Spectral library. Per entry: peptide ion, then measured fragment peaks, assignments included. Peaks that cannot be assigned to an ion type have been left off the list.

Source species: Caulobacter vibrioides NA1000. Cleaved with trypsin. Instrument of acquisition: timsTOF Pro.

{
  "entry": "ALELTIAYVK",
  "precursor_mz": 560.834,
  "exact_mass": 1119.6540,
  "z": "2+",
  "mass": [215.138, 246.179, 286.175, 314.170, 399.259, 409.246, 480.281, 510.296, 528.302, 593.361, 694.413, 807.493, 936.537],
  "rel": [14, 15, 13, 7, 8, 26, 49, 6, 11, 74, 86, 100, 84],
  "assignment": ["internal LT", "y2", "a3", "b3", "internal LTIA", "y3", "y4", "b5-H2O", "b5", "y5", "y6", "y7", "y8"]
}
Reliability: 99%